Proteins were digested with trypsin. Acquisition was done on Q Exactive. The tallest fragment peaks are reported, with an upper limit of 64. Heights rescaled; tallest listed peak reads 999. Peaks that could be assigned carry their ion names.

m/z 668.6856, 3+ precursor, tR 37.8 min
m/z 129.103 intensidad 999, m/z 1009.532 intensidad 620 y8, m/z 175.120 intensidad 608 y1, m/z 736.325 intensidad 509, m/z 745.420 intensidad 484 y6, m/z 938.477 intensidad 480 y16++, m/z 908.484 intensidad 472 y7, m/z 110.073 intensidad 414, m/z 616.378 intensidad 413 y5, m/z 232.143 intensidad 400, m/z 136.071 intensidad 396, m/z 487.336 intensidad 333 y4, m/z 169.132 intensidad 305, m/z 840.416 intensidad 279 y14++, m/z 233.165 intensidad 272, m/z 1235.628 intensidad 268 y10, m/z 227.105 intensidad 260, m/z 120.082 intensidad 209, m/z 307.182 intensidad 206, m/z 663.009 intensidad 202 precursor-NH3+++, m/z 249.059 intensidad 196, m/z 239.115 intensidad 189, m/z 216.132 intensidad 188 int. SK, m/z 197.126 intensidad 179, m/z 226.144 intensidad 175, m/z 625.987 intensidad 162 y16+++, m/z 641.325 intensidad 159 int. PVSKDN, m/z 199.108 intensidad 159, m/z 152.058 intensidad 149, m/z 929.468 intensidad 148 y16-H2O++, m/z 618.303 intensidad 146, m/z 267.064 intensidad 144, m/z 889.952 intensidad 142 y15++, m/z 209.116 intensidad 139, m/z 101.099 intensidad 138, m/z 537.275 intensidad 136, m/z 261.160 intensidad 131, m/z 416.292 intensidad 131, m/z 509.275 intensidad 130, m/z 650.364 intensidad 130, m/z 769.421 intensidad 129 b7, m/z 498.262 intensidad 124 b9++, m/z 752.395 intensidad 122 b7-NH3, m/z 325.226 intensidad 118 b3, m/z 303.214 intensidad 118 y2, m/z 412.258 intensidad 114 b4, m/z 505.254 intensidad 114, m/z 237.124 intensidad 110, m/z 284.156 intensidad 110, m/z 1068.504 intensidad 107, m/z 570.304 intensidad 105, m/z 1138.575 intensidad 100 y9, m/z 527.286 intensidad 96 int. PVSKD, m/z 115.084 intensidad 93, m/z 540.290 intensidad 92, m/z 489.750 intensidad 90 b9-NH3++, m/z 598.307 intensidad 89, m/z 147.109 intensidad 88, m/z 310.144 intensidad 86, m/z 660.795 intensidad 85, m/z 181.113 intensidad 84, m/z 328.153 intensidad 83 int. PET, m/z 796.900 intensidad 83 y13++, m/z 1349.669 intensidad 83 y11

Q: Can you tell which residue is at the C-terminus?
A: Arginine, written R.

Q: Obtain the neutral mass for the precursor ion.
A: Applying (m/z − 1.00728) × 3 yields 2003.035 Da.

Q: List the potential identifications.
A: KPVSKDNPETYEEALKR
Match probability: 98%
Not ruled out: none